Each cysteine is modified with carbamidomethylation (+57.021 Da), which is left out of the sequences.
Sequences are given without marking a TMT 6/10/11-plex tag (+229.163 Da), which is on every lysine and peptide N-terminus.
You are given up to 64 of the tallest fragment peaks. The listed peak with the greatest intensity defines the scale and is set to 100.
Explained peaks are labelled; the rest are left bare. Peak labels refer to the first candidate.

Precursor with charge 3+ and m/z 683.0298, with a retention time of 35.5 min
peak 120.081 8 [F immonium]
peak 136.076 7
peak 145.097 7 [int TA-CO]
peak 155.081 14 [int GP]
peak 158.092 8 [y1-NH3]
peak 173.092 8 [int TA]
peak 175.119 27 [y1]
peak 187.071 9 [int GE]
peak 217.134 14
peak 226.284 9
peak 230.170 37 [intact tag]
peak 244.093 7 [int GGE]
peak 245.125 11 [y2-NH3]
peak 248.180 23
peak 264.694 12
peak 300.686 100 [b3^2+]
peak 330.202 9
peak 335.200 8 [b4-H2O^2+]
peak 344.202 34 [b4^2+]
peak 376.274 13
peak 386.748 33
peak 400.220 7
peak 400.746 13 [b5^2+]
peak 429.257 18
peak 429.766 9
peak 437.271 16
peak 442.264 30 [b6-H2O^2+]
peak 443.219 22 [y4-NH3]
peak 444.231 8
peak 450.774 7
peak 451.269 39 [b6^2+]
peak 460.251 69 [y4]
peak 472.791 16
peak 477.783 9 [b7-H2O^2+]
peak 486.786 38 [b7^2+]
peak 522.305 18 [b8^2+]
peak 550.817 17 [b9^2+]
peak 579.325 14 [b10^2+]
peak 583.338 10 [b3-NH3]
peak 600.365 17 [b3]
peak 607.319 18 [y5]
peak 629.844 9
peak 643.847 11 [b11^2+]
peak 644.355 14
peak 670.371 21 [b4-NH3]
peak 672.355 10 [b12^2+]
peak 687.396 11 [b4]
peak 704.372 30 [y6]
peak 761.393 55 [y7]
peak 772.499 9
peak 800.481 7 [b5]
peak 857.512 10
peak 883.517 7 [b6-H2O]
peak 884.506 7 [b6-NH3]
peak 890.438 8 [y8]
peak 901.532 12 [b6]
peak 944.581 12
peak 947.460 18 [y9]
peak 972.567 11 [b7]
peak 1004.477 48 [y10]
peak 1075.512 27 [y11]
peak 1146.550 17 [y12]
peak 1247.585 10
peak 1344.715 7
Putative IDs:
1. RVDSITAAGGEGPFPTSR, 99%
Chemical formula: C85[13C]4H144N25[15N]O29 | Precursor error: -1.0 ppm | Matched intensity: 77% | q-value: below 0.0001 | Source protein: Microtubule cross-linking factor 1 (MTCL1, Q9Y4B5) | Measured neutral mass: 2046.068 Da | Order taken from the database: R1-D3, P15-S17

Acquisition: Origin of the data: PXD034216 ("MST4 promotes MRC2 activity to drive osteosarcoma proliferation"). Taxon: Homo sapiens. The sample: strain: SaOS-2; material: osteosarcoma cells; tmt mix: MST4 overexpression and empty vector control, three replicates each. Digestion enzyme: trypsin. Mass spectrometer Orbitrap Fusion, fragmentation HCD.